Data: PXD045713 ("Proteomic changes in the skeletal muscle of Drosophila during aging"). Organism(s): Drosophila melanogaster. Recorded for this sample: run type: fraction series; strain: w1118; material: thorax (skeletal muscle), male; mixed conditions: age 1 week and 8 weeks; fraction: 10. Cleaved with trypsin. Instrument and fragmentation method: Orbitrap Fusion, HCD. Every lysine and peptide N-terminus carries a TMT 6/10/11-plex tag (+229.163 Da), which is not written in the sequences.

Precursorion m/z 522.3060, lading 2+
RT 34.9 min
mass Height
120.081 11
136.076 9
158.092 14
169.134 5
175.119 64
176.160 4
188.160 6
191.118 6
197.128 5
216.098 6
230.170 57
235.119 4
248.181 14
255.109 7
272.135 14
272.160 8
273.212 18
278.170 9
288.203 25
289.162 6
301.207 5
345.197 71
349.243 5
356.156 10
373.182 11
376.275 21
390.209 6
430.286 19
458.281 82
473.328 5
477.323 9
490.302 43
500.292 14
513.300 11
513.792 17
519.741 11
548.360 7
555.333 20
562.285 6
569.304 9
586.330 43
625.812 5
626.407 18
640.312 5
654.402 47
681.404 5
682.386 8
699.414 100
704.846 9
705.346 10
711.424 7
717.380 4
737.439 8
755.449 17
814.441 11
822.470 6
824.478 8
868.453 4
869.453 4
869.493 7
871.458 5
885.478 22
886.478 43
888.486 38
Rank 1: DLPVTNR (99%)
Modifications: only the fixed ones | Chemical formula: C42[13C]4H79N12[15N]O14 | Calculated mass: 1042.5974 Da | Share of listed intensity explained: 60% | Precursor neutral mass: 1042.597 Da | Order not shown by the fragments: none
Assigned peaks:
* 158.092 = y(1)-NH3
* 169.134 = int PV-CO
* 175.119 = y(1)
* 197.128 = int PV
* 216.098 = int TN
* 230.170 = tag ion
* 272.135 = y(2)-NH3
* 289.162 = y(2)
* 345.197 = b(1)
* 373.182 = y(3)-NH3
* 390.209 = y(3)
* 430.286 = a(2)
* 458.281 = b(2)
* 513.300 = precursor-H2O++
* 513.792 = precursor-NH3++
* 555.333 = b(3)
* 569.304 = y(5)-NH3
* 586.330 = y(5)
* 626.407 = a(4)
* 654.402 = b(4)
* 681.404 = y(6)-H2O
* 682.386 = y(6)-NH3
* 699.414 = y(6)
* 737.439 = b(5)-H2O
* 755.449 = b(5)
* 869.493 = b(6)